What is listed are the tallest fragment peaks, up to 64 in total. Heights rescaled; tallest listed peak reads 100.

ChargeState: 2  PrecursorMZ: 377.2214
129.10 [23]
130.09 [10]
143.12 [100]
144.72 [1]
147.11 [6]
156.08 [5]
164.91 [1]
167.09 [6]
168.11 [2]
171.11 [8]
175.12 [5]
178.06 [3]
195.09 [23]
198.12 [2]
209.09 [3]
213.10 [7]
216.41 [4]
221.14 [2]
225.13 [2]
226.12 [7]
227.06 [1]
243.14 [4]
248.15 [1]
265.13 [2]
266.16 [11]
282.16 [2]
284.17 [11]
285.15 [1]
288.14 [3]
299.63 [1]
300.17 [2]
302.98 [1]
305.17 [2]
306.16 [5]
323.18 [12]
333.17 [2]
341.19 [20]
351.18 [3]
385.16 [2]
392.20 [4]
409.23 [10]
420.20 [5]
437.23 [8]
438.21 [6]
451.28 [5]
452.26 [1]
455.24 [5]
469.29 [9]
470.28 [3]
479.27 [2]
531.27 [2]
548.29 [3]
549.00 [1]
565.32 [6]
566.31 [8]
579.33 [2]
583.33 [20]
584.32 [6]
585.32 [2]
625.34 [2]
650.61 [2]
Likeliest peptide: GLNKGHK - high, 99%
Modifications: none; Calculated monoisotopic mass: 752.4293 Da; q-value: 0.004; Precursor neutral mass: 752.428 Da; Order not shown by the fragments: G1-L2
Assigned peaks: y1-H2O = 129.10; y1-NH3 = 130.09; a2 = 143.12; y1 = 147.11; internal GH-CO = 167.09; b2 = 171.11; internal GH = 195.09; b4-H2O++ = 198.12; internal NK = 243.14; y2-H2O = 266.16; y2 = 284.17; b3 = 285.15; internal NKG = 300.17; y3-H2O = 323.18; y3 = 341.19; internal NKGH = 437.23; y4-H2O = 451.28; b5-H2O = 452.26; y4 = 469.29; y5-NH3 = 566.31; y5 = 583.33

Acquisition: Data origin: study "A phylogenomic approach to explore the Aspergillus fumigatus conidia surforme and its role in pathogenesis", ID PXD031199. Conditions of this sample: material: conidial surface peptides (trypsin shaving); medium: potato dextrose agar. The protease used was trypsin. The mass spectrometer used for acquisition was Q Exactive HF.